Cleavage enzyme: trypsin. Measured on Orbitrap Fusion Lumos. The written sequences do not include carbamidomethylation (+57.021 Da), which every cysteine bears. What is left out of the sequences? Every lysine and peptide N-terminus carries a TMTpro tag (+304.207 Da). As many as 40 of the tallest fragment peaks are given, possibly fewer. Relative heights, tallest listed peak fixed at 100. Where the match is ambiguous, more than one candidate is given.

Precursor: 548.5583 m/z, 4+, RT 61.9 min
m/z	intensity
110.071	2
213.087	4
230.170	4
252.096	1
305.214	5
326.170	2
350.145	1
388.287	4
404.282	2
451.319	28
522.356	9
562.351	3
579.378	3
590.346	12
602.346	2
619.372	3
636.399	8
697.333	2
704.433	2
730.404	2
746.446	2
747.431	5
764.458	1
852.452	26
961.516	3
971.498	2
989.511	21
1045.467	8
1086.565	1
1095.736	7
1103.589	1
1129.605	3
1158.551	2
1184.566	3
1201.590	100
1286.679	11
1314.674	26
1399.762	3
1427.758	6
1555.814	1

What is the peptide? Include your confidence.
FREDHPDLIQNAK (confidence 99%)

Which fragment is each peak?
110.071 (H immonium) | 213.087 (internal PD) | 305.214 (cleaved tag) | 326.170 (internal PDL) | 350.145 (internal DHP) | 451.319 (y1) | 522.356 (y2) | 619.372 (y3-NH3) | 636.399 (y3) | 746.446 (y4-H2O) | 747.431 (y4-NH3) | 764.458 (y4) | 852.452 (b4) | 961.516 (a5) | 971.498 (b5-H2O) | 989.511 (b5) | 1086.565 (b6) | 1184.566 (b7-NH3) | 1201.590 (b7) | 1286.679 (a8) | 1314.674 (b8) | 1399.762 (a9) | 1427.758 (b9) | 1555.814 (b10)

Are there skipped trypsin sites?
The enzyme failed to cut after R2, giving a count of 1.

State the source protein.
Nucleolar transcription factor 1 (Ubtf, P25976), residues 179 to 191.

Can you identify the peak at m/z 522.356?
The ion y2 accounts for m/z 522.356: the last 2 residues (AK), charge 1+.